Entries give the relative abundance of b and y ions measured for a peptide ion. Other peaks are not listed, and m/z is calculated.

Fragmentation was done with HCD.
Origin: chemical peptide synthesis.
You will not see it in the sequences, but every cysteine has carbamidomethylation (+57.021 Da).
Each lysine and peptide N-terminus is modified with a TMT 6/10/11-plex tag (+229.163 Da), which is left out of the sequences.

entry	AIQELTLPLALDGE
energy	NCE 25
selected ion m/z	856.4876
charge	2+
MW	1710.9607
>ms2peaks
148.06	0.020 (y1)
205.08	0.050 (y2)
320.11	0.070 (y3)
414.29	0.020 (b2)
433.19	0.110 (y4)
504.23	0.110 (y5)
542.35	0.020 (b3)
671.39	0.040 (b4)
714.37	0.720 (y7)
784.48	0.110 (b5)
827.45	0.080 (y8)
885.52	0.260 (b6)
928.50	0.010 (y9)
998.61	1.000 (b7)
1095.66	0.010 (b8)
1208.75	0.100 (b9)
1279.78	0.090 (b10)
1392.87	0.010 (b11)

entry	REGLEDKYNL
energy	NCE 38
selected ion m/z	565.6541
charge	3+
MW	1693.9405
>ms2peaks
132.10	0.100 (y1)
193.64	0.060 (b1++)
246.14	0.080 (y2)
258.16	0.090 (b2++)
286.67	0.060 (b3++)
343.21	0.070 (b4++)
386.27	0.040 (b1)
407.73	0.260 (b5++)
409.21	0.040 (y3)
465.25	1.000 (b6++)
515.31	0.050 (b2)
643.88	0.120 (b7++)
725.41	0.100 (b8++)
766.47	0.270 (y4)
782.43	0.120 (b9++)
814.46	0.060 (b5)
881.49	0.070 (y5)
929.49	0.190 (b6)
1010.54	0.030 (y6)

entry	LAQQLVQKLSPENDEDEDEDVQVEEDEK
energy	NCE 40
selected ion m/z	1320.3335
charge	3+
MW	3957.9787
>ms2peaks
343.25	0.800 (b1)
376.28	0.750 (y1)
414.29	0.550 (b2)
505.32	1.000 (y2)
542.35	0.550 (b3)
620.35	0.390 (y3)
670.41	0.820 (b4)
684.44	0.420 (b8++)
740.98	0.240 (b9++)
749.39	0.340 (y4)
783.49	0.680 (b5)
784.50	0.810 (b10++)
878.43	0.530 (y5)
882.56	0.440 (b6)
897.55	0.080 (b12++)
954.57	0.160 (b13++)
977.50	0.330 (y6)
1010.62	0.360 (b7)
1012.08	0.100 (b14++)
1105.56	0.240 (y7)
1204.63	0.200 (y8)
1320.67	0.230 (b19++)

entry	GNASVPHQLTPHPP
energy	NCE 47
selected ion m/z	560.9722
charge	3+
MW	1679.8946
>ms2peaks
116.07	0.300 (y1)
213.12	1.000 (y2)
287.19	0.050 (b1)
350.18	0.030 (y3)
401.23	0.230 (b2)
446.75	0.120 (b7++)
472.27	0.360 (b3)
510.77	0.100 (b8++)
559.30	1.000 (b4)
567.32	0.020 (b9++)
658.37	0.760 (b5)
755.42	0.020 (b6)
892.48	0.050 (b7)

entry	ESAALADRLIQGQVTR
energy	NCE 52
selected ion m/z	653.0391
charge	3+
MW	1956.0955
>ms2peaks
175.12	0.810 (y1)
276.17	0.150 (y2)
359.21	0.420 (b1)
375.24	0.080 (y3)
446.24	0.470 (b2)
503.29	0.030 (y4)
517.28	0.810 (b3)
522.29	0.170 (b8++)
535.83	0.030 (y9++)
560.32	0.360 (y5)
578.83	0.040 (b9++)
588.32	1.000 (b4)
635.37	0.020 (b10++)
688.37	0.140 (y6)
699.40	0.020 (b11++)
701.40	0.270 (b5)
756.44	0.020 (y14++)
772.44	0.090 (b6)
801.46	0.100 (y7)
887.47	0.110 (b7)
914.54	0.050 (y8)

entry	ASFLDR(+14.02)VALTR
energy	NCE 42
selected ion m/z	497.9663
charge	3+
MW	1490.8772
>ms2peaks
175.12	1.000 (y1)
276.17	0.130 (y2)
301.21	0.200 (b1)
365.24	0.730 (y6++)
388.24	0.420 (b2)
389.25	0.220 (y3)
422.75	0.030 (y7++)
460.29	0.580 (y4)
467.27	0.220 (b6++)
479.30	0.030 (y8++)
516.81	0.120 (b7++)
535.31	0.600 (b3)
552.32	0.390 (b8++)
552.83	0.220 (y9++)
559.36	0.430 (y5)
596.35	0.090 (y10++)
608.87	0.120 (b9++)
648.39	0.170 (b4)
659.39	0.120 (b10++)
763.42	0.300 (b5)
1032.60	0.020 (b7)